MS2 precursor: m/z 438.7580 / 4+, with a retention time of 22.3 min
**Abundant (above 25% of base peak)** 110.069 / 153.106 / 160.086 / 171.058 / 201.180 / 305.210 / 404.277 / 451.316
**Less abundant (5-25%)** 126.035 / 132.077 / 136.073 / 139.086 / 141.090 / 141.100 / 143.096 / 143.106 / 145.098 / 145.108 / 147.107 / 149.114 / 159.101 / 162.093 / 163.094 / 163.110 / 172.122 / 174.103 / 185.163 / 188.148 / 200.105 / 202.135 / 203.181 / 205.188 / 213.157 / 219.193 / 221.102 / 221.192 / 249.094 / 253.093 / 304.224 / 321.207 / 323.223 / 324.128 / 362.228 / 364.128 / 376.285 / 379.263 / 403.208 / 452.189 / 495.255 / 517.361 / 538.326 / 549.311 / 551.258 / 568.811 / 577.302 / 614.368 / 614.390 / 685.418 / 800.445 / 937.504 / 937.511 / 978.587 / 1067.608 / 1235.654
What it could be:
* (itraq8)-VLVAQHDAYK(itraq8) (0.99)
Modified residues: an iTRAQ 8-plex tag on the N-terminus and an iTRAQ 8-plex tag on K10
Share of listed intensity explained: 34%
Protein match: Electron transfer flavoprotein subunit alpha, mitochondrial (Etfa, Q99LC5)
Position in protein: 76-85
Species: Mus musculus
Observed mass: 1751.003 Da
Residues the ladder does not order: A4-Q5
Fragment annotation:
m/z 110.069: imm(H)
m/z 136.073: imm(Y)
m/z 305.210: tag ion
m/z 324.128: int. HDA
m/z 376.285: a1
m/z 404.277: b1
m/z 451.316: y1
m/z 452.189: int. AQHD
m/z 517.361: b2
m/z 568.811: y7^2
m/z 614.390: y2
m/z 685.418: y3
m/z 800.445: y4
m/z 937.504: y5
m/z 1067.608: b7
m/z 1235.654: y8

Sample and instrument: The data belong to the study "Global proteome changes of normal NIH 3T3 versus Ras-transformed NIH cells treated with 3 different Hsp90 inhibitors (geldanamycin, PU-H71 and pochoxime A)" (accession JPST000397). Sample origin: Mus musculus. The digesting enzyme was trypsin. The mass spectrometer used for acquisition was TripleTOF 5600.